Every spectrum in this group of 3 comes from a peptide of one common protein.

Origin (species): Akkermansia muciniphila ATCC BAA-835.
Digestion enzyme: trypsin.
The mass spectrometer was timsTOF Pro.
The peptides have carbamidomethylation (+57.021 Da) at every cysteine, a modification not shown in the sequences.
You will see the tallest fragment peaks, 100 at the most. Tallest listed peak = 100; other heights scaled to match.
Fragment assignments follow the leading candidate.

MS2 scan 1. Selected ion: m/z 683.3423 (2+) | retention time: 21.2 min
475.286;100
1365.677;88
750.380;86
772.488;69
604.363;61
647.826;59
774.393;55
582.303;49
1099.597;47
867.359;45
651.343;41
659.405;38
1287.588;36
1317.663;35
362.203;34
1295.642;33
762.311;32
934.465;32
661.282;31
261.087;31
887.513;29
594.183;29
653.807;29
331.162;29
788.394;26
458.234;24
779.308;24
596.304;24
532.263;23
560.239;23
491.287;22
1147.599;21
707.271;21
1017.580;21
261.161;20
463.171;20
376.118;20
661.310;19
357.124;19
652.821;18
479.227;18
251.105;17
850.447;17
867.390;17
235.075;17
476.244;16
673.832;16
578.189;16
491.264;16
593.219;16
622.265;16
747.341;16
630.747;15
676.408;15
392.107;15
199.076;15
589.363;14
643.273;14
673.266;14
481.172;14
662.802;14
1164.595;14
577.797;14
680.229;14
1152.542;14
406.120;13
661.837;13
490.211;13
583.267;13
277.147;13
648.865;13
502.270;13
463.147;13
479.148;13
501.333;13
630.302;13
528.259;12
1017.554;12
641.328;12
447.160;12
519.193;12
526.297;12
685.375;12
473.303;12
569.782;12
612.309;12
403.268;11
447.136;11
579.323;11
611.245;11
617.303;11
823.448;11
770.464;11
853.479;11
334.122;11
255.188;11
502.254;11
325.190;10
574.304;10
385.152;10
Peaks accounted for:
| m/z | ion |
|---|---|
| 362.203 | y4 |
| 475.286 | y5 |
| 659.405 | y7 |
| 772.488 | y8 |
| 887.513 | y9 |
| 1147.599 | y11 |
| 574.304 | y11++ |
| 647.826 | y12++ |
| 594.183 | b5 |
| 707.271 | b6 |
| 643.273 | b6-CH4SO |
| 651.343 | precursor-CH4SO++ |
| 1365.677 | precursor |
Peptide call: AM(ox)MEDIAILTGGK (high); AMM(ox)EDIAILTGGK (very low)
Positional isomers that this scan does not fully resolve.

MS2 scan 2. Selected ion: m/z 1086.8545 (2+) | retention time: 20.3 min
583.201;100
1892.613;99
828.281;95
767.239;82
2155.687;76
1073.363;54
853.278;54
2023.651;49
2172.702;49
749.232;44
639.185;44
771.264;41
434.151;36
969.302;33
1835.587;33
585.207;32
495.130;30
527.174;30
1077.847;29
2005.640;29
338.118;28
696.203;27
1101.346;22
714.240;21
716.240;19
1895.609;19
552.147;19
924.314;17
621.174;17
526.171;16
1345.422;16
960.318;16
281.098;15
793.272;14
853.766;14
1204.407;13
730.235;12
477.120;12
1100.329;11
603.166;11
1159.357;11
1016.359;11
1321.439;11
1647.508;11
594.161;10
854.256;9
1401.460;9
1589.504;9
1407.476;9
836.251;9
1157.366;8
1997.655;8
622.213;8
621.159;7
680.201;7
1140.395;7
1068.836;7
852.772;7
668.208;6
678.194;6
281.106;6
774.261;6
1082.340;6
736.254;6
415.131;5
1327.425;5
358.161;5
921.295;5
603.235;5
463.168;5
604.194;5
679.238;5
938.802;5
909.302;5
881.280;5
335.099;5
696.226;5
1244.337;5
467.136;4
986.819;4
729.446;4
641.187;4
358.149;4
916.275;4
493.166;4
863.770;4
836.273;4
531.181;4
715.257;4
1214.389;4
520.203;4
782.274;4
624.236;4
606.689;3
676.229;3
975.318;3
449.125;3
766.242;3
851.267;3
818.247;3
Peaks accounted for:
| m/z | ion |
|---|---|
| 281.098 | y2 |
| 338.118 | y3 |
| 583.201 | y6 |
| 714.240 | y7 |
| 771.264 | y8 |
| 828.281 | y9 |
| 1016.359 | y11 |
| 1073.363 | y12 |
| 1204.407 | y13 |
| 335.099 | b3 |
| 495.130 | b4 |
| 552.147 | b5 |
| 639.185 | b6 |
| 696.203 | b7 |
| 767.239 | b8 |
| 969.302 | b10 |
| 1100.329 | b11 |
| 1157.366 | b12 |
| 1214.389 | b13 |
| 1345.422 | b14 |
| 1647.508 | b18 |
| 1835.587 | b20 |
| 1892.613 | b21 |
| 2023.651 | b22 |
| 477.120 | b4-H2O |
| 621.174 | b6-H2O |
| 678.194 | b7-H2O |
| 749.232 | b8-H2O |
| 836.273 | b9-H2O |
| 1082.340 | b11-H2O |
| 1327.425 | b14-H2O |
| 2005.640 | b22-H2O |
| 467.136 | a4 |
| 668.208 | a7 |
| 1077.847 | precursor-H2O++ |
| 2172.702 | precursor |
Peptide call: SCSCGSGASDMGGMGGMGGMGMM (very high)

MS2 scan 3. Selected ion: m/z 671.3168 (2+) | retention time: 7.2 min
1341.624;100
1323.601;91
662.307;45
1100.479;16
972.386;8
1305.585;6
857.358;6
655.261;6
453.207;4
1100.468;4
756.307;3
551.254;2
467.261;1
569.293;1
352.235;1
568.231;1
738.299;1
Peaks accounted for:
| m/z | ion |
|---|---|
| 453.207 | y3 |
| 568.231 | y4 |
| 655.261 | y5 |
| 756.307 | y6 |
| 857.358 | y7 |
| 972.386 | y8 |
| 1100.479 | y9 |
| 738.299 | y6-H2O |
| 352.235 | b3-H2O |
| 467.261 | b4-H2O |
| 569.293 | b5-NH3 |
| 662.307 | precursor-H2O++ |
| 1341.624 | precursor |
Peptide call: QIKDTTSDYDR (very high)

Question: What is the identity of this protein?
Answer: Chaperonin GroEL (groEL, B2UKV8).

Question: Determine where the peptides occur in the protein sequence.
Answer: AMMEDIAILTGGK (286-298), QIKDTTSDYDR (351-361), SCSCGSGASDMGGMGGMGGMGMM (528-550).

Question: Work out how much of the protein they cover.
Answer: The protein has 550 residues and they cover 47 of them (9%).